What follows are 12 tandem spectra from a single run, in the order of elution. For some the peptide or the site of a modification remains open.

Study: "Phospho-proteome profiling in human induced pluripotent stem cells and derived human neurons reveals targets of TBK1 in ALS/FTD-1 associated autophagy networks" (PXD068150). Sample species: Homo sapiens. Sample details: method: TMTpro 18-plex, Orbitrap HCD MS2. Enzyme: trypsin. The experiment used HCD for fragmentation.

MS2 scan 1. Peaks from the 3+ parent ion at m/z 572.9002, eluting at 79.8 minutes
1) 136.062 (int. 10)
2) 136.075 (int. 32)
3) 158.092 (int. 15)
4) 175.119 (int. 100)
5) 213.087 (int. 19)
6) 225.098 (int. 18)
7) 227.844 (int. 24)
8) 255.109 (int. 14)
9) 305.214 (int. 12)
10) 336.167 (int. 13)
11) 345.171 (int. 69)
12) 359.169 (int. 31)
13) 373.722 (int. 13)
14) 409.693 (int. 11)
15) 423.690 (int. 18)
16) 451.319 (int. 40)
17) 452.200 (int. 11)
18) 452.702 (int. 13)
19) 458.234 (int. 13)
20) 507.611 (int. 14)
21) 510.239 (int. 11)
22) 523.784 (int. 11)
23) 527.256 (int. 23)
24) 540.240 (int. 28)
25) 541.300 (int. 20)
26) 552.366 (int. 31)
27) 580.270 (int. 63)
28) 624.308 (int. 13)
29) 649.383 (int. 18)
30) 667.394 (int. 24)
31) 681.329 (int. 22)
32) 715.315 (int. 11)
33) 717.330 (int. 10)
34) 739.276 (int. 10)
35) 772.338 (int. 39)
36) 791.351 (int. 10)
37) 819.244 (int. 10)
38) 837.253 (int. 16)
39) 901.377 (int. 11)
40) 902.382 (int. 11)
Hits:
1. (+304.21)-C(+57.02)DHEGPC(+57.02)S(+79.97)VDR selected as M+1 (0.99)
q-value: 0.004
Organism: Homo sapiens
Fragment annotation:
ion	m/z
y1-NH3	158.092
y1	175.119
whole tag	305.214
b3 2+	359.169
b4 2+	423.690
b5 2+	452.200
b5 2+ 13C	452.702
y4-H3PO4	458.234
b2	580.270
y6-H3PO4	715.315
b3	717.330
y7-H3PO4	772.338
y8-H3PO4	901.377
y8-H3PO4 13C	902.382

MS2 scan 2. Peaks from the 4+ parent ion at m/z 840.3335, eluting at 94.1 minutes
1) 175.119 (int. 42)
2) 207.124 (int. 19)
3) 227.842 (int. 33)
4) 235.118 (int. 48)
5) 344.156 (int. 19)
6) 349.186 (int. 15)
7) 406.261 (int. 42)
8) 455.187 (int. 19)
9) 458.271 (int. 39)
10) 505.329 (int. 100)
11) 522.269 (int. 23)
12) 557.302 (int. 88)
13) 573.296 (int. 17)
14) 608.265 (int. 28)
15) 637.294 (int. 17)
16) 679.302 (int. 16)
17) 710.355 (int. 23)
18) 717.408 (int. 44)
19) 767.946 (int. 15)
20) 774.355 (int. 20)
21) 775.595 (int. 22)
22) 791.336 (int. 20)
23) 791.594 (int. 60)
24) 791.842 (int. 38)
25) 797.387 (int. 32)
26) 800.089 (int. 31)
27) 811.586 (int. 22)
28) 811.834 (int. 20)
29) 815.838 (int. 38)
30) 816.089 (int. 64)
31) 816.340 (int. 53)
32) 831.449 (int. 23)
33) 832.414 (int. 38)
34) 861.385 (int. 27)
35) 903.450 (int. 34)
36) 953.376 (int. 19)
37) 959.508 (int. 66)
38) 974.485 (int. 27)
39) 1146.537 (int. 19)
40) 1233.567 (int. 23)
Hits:
1. (+304.21)-TVPN(+0.98)GGQPHS(+79.97)EDDS(+79.97)SEEEHSHDSM(+15.99)IR (0.90)
Error: -1.2 ppm
Organism: Homo sapiens
Fragment annotation:
ion	m/z
y1	175.119
b1	406.261
int PN(+0.98)GGQ	455.187
y4-CH4SO	458.271
b2	505.329
y4	522.269
y5-CH4SO	573.296
y5	637.294
y6-CH4SO	710.355
b4	717.408
y6	774.355
y7-CH4SO	797.387
prec-H3PO4 4+	815.838
prec-H3PO4 4+ 13C	816.089
prec-H3PO4 4+ 13C2	816.340
b6	831.449
y7	861.385
b7	959.508

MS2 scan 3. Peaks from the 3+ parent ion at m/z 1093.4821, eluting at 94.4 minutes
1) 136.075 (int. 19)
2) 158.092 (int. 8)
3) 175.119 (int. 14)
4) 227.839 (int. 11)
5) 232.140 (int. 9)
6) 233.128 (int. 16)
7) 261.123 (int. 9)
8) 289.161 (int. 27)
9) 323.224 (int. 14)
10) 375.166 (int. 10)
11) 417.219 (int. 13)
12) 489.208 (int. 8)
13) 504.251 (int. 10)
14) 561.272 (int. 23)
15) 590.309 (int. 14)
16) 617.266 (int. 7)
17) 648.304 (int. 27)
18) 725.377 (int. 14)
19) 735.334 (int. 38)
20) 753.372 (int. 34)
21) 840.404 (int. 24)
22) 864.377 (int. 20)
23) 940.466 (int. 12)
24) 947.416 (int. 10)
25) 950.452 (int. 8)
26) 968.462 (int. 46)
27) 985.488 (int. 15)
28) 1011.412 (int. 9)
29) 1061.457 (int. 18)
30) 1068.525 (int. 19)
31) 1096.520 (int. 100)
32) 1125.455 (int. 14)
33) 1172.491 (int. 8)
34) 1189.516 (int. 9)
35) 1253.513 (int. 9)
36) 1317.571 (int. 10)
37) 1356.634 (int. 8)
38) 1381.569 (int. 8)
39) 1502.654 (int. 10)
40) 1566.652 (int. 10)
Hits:
1. (+304.21)-Q(-17.03)SSYSQQPYNNQGQQQNM(+15.99)ESSGSQGGR (0.70)
2. something else (0.30)
Fragment annotation:
ion	m/z
immonium Y	136.075
y1-NH3	158.092
y1	175.119
y2	232.140
int PY-CO	233.128
int PY	261.123
y3	289.161
int PYN	375.166
y4	417.219
int PYNN	489.208
y5	504.251
y6	561.272
b3	590.309
int PYNNQ	617.266
y7	648.304
a4	725.377
y8	735.334
b4	753.372
b5	840.404
y9	864.377
a6	940.466
y10-CH4SO	947.416
b6-H2O	950.452
b6	968.462
y10	1011.412
y11-CH4SO	1061.457
a7	1068.525
b7	1096.520
y11	1125.455
y12-CH4SO	1189.516
y12	1253.513
y13-CH4SO	1317.571
b9	1356.634
y13	1381.569
y15-CH4SO	1502.654
y15	1566.652

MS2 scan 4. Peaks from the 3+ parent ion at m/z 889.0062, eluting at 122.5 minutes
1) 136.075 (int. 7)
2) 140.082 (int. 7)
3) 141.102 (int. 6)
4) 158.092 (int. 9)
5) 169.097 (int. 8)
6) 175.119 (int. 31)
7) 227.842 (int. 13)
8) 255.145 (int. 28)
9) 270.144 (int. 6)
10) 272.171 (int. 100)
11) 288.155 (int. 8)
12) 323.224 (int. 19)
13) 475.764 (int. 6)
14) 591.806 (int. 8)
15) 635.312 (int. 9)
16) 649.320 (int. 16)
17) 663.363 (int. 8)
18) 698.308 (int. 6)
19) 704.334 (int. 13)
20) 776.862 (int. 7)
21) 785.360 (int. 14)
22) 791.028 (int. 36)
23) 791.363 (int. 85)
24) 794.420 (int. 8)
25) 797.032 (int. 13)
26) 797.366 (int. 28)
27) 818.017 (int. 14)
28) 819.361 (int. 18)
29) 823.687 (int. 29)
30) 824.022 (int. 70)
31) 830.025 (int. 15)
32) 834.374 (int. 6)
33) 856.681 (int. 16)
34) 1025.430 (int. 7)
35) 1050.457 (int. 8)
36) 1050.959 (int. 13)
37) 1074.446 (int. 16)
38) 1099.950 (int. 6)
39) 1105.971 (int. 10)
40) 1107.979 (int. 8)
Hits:
1. (+304.21)-LSSSDRYS(+79.97)DAS(+79.97)DDS(+79.97)FSEPR (0.85)
2. something else (0.15)
Error: -0.9 ppm
Organism: Homo sapiens
Fragment annotation:
ion	m/z
immonium Y	136.075
y1-NH3	158.092
y1	175.119
y2-NH3	255.145
y2	272.171
b6 2+	475.764
b8-H3PO4 2+	591.806
y5	635.312
b9-H3PO4 2+	649.320
b9 2+	698.308
y6-H3PO4	704.334
b5	794.420
y7-H3PO4	819.361

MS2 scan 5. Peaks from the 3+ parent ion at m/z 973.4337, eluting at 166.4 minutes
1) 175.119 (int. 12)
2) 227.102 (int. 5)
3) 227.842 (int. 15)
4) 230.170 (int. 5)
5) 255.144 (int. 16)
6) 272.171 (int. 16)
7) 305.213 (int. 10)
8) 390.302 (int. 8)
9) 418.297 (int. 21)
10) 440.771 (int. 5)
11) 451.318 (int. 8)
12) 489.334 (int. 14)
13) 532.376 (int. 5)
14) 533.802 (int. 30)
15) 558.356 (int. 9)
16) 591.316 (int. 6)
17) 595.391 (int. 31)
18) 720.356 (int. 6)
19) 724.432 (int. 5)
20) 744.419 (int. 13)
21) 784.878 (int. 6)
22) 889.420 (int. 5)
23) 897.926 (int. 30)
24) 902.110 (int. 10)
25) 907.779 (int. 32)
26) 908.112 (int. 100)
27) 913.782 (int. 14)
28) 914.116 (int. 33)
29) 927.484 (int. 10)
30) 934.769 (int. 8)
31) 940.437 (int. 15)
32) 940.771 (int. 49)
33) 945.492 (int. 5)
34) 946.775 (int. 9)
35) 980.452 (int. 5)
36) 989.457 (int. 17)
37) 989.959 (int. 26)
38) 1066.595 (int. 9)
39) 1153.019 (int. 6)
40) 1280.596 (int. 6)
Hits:
1. (+304.21)-LAS(+79.97)ADGGS(+79.97)PEEEEDGEREPLLPR selected as M+1 (0.99)
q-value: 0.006
Organism: Homo sapiens
Fragment annotation:
ion	m/z
y1	175.119
int PE	227.102
y2-NH3	255.144
y2	272.171
whole tag	305.213
a1	390.302
b1	418.297
y7 2+	440.771
b2	489.334
y9 2+	533.802
b3-H3PO4	558.356
y10 2+	591.316
y5	595.391
y12 2+	720.356
y6	724.432
b5-H3PO4	744.419
y13 2+	784.878
y15-NH3 2+	889.420
y15 2+	897.926
prec-H3PO4 3+	940.437
prec-H3PO4 3+ 13C	940.771
y18-H3PO4 2+	989.457
y18-H3PO4 2+ 13C	989.959
y9	1066.595

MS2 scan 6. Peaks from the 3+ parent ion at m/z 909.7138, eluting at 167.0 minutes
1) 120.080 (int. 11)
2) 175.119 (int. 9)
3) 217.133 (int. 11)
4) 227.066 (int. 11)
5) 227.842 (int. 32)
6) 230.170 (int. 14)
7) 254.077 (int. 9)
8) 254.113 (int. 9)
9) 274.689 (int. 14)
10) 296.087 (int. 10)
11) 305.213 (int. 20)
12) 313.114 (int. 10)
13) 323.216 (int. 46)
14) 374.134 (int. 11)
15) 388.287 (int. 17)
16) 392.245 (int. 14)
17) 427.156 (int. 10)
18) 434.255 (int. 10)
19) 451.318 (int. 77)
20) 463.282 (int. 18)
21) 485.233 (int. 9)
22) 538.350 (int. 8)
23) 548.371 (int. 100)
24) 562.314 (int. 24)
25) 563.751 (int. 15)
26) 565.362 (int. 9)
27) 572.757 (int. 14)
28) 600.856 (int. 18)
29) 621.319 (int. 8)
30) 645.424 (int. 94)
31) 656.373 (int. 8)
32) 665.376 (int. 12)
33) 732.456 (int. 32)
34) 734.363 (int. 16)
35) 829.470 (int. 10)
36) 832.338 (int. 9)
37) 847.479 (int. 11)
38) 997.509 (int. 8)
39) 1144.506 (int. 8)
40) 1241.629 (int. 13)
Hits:
1. (+304.21)-SASS(+79.97)DTS(+79.97)EELNS(+79.97)QDSPPK(+304.21) (0.25)
2. (+304.21)-SAS(+79.97)SDTS(+79.97)EELNS(+79.97)QDSPPK(+304.21) (0.20)
3. (+304.21)-SAS(+79.97)SDT(+79.97)SEELNS(+79.97)QDSPPK(+304.21) (0.15)
4. (+304.21)-SASS(+79.97)DT(+79.97)SEELNS(+79.97)QDSPPK(+304.21) (0.15)
5. something else (0.25)
Positional isomers that this scan does not fully resolve.
Fragment annotation for the first candidate:
ion	m/z
y2 2+	274.689
whole tag	305.213
y3 2+	323.216
b1	392.245
y1	451.318
b2	463.282
y2	548.371
y3	645.424
y4	732.456
b5-H3PO4	734.363
y5-H2O	829.470
b5	832.338
y5	847.479

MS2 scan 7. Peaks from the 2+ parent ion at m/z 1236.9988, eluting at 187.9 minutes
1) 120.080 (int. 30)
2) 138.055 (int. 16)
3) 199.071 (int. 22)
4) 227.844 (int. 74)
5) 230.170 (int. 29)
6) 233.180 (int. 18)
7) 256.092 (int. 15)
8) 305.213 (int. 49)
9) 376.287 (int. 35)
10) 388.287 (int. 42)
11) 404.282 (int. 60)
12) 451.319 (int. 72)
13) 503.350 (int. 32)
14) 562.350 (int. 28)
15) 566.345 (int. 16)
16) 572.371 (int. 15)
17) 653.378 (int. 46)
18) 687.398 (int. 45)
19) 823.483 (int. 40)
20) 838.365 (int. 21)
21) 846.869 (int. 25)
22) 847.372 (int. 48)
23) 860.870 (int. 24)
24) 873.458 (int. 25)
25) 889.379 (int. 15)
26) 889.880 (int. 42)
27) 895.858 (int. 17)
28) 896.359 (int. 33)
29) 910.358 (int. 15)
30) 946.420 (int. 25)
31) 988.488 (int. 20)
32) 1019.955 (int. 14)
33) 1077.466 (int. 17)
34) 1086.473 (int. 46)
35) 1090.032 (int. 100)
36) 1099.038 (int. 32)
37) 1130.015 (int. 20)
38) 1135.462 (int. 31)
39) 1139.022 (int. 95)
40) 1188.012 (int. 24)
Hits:
1. (+304.21)-VVS(+79.97)DADDS(+79.97)DS(+79.97)DAVSDK(+304.21) (0.98)
Error: -2.0 ppm
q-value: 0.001
Organism: Homo sapiens
Fragment annotation:
ion	m/z
whole tag	305.213
a1	376.287
b1	404.282
y1	451.319
b2	503.350
y2	566.345
b3-H3PO4	572.371
y3	653.378
b4-H3PO4	687.398
y5	823.483
b6-H3PO4	873.458
b7-H3PO4	988.488
b7	1086.473
prec-H3PO4 2+	1188.012

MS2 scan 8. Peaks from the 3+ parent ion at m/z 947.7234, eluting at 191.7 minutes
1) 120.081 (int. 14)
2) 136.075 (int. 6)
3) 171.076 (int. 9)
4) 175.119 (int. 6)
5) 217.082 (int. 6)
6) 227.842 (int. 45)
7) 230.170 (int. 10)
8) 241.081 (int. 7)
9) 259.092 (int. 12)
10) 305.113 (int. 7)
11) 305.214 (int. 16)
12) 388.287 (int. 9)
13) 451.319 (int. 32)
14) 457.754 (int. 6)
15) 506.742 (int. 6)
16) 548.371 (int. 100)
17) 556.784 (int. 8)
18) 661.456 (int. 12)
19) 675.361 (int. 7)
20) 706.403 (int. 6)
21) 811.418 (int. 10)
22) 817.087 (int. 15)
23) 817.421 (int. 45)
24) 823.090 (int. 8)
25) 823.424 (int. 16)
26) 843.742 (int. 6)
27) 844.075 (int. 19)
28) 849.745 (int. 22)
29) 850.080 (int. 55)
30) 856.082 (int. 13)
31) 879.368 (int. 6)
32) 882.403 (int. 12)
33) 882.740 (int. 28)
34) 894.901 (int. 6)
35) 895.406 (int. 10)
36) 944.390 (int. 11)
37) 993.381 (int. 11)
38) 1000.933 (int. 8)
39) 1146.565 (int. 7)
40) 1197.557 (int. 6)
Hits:
1. (+304.21)-T(+79.97)ASET(+79.97)RSEGS(+79.97)EY(+79.97)EEIPK(+304.21) (0.15)
2. (+304.21)-TAS(+79.97)ET(+79.97)RSEGS(+79.97)EY(+79.97)EEIPK(+304.21) (0.15)
3. (+304.21)-T(+79.97)ASET(+79.97)RS(+79.97)EGSEY(+79.97)EEIPK(+304.21) (0.10)
4. (+304.21)-TAS(+79.97)ET(+79.97)RS(+79.97)EGSEY(+79.97)EEIPK(+304.21) (0.10)
5. something else (0.50)
Positional isomers that this scan does not fully resolve.
Fragment annotation for the first candidate:
ion	m/z
immonium Y	136.075
whole tag	305.214
y1	451.319
b6-H3PO4 2+	506.742
y2	548.371
y3	661.456
b4-H3PO4	675.361
y12-H3PO4 2+	895.406
y12 2+	944.390

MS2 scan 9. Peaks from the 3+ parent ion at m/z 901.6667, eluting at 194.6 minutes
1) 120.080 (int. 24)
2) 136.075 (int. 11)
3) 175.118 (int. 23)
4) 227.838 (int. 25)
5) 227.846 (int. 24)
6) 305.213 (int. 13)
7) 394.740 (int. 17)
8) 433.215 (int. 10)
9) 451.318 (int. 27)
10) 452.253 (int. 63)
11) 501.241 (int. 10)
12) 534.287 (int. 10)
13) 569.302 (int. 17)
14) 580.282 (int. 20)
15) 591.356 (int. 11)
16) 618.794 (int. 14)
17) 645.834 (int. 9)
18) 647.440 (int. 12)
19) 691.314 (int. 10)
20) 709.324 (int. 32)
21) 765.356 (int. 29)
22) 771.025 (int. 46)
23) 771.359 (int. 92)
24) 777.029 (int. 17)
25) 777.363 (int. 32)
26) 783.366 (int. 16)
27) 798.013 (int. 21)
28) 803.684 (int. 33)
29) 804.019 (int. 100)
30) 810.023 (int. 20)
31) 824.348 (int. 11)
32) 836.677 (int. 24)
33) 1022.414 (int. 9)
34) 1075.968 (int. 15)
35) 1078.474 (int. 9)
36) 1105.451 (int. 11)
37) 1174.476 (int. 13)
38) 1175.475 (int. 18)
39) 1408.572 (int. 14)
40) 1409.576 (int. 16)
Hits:
1. (+304.21)-RFPT(+79.97)DYAS(+79.97)T(+79.97)S(+79.97)EDEFGSNR (0.75)
2. (+304.21)-RFPT(+79.97)DY(+79.97)AST(+79.97)S(+79.97)EDEFGSNR (0.10)
3. (+304.21)-RFPT(+79.97)DY(+79.97)AS(+79.97)TS(+79.97)EDEFGSNR (0.10)
Positional isomers that this scan does not fully resolve.
Organism: Homo sapiens
Fragment annotation for the first candidate:
ion	m/z
immonium F	120.080
immonium Y	136.075
y1	175.118
whole tag	305.213
b4-H3PO4 2+	394.740
y4	433.215
b5-H3PO4 2+	452.253
b5 2+	501.241
b7-H3PO4 2+	569.302
y5	580.282
b2-NH3	591.356
y6-H2O	691.314
y6	709.324
y7	824.348
y9-H3PO4	1022.414

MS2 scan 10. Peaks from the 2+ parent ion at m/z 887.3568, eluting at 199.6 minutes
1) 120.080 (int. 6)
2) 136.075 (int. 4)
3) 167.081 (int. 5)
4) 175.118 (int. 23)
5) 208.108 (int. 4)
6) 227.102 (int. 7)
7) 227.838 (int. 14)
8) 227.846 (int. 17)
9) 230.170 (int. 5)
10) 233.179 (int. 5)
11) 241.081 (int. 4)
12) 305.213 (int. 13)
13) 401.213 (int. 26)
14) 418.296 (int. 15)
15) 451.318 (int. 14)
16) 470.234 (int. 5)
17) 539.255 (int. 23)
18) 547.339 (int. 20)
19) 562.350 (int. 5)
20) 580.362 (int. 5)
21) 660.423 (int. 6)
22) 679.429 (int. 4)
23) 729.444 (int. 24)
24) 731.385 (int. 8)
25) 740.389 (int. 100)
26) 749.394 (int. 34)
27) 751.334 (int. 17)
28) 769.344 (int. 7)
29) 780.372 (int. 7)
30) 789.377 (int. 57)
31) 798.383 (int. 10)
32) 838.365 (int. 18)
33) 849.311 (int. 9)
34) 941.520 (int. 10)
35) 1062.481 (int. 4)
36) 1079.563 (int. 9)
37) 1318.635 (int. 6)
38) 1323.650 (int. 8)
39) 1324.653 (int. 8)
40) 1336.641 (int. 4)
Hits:
1. (+304.21)-LEIS(+79.97)PDS(+79.97)S(+79.97)PER (0.99)
Error: -0.4 ppm
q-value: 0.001
Organism: Homo sapiens
Fragment annotation:
ion	m/z
y1	175.118
whole tag	305.213
y3	401.213
b1	418.296
y4-H3PO4	470.234
b2	547.339
b3	660.423
b4-H3PO4	729.444
prec-H3PO4 2+	838.365
y7-H3PO4	849.311
b6-H3PO4	941.520

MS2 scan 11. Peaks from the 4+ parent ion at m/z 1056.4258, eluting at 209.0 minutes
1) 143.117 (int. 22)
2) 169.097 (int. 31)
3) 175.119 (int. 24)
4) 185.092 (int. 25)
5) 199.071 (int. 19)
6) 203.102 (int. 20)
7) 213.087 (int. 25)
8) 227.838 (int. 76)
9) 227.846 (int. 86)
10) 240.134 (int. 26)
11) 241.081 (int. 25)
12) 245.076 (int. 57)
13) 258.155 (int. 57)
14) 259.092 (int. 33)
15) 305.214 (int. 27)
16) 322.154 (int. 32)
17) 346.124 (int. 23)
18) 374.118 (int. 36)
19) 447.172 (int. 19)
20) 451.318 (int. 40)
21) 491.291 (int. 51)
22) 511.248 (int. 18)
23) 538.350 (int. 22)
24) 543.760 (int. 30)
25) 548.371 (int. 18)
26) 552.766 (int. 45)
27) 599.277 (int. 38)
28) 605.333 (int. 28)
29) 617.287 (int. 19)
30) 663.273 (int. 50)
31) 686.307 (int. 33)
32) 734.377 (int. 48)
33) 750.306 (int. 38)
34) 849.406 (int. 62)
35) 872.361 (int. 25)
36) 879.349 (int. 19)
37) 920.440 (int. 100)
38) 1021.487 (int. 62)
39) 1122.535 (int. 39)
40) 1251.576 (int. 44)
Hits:
1. (+304.21)-WNEDATTEDEEAAVGLSC(+57.02)PAALT(+79.97)DS(+79.97)EDESPEDM(+15.99)R selected as M+2 (0.35)
2. (+304.21)-WNEDATTEDEEAAVGLS(+79.97)C(+57.02)PAALT(+79.97)DSEDESPEDM(+15.99)R selected as M+2 (0.20)
3. (+304.21)-WNEDATTEDEEAAVGLS(+79.97)C(+57.02)PAALTDS(+79.97)EDESPEDM(+15.99)R selected as M+2 (0.20)
4. (+304.21)-WNEDATT(+79.97)EDEEAAVGLS(+79.97)C(+57.02)PAALTDSEDESPEDM(+15.99)R selected as M+2 (0.05)
5. something else (0.20)
Positional isomers that this scan does not fully resolve.
Fragment annotation for the first candidate:
ion	m/z
y1	175.119
int PAA	240.134
y2-CH4SO	258.155
whole tag	305.214
y2	322.154
int TED	346.124
int EDE	374.118
int TTED	447.172
b1	491.291
y5-CH4SO	599.277
b2	605.333
y5	663.273
y6-CH4SO	686.307
b3	734.377
y6	750.306
b4	849.406
y7	879.349
b5	920.440
b6	1021.487
b7	1122.535
b8	1251.576

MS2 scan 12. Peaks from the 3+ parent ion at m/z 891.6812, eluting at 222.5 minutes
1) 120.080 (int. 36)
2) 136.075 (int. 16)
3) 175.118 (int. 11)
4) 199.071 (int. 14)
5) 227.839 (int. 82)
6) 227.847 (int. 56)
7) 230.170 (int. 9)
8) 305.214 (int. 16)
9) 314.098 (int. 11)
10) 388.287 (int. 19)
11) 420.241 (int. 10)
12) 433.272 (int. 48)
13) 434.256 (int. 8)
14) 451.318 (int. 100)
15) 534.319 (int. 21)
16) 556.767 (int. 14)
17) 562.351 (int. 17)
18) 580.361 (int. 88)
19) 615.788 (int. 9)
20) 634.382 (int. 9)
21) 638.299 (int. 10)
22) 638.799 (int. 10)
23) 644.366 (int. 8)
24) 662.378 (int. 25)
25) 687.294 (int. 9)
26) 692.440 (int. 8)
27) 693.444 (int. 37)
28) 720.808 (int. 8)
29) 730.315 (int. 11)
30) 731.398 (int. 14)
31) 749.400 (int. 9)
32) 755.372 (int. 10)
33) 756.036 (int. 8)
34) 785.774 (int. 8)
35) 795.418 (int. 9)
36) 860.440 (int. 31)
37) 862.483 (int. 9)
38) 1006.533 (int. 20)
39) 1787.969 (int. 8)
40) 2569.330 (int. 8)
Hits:
1. (+304.21)-QTQS(+79.97)ES(+79.97)S(+79.97)NYDS(+79.97)ELEK(+304.21) (0.50)
2. (+304.21)-QTQSES(+79.97)S(+79.97)NY(+79.97)DS(+79.97)ELEK(+304.21) (0.20)
3. (+304.21)-QTQS(+79.97)ES(+79.97)SNY(+79.97)DS(+79.97)ELEK(+304.21) (0.15)
4. (+304.21)-QTQS(+79.97)ESS(+79.97)NY(+79.97)DS(+79.97)ELEK(+304.21) (0.10)
Positional isomers that this scan does not fully resolve.
Organism: Homo sapiens
Fragment annotation for the first candidate:
ion	m/z
immonium Y	136.075
whole tag	305.214
b1	433.272
y1	451.318
b2	534.319
y2-H2O	562.351
y2	580.361
a3	634.382
b3-H2O	644.366
b3	662.378
y3	693.444
b4-H3PO4	731.398
b5-H3PO4	860.440
y6-H3PO4	1006.533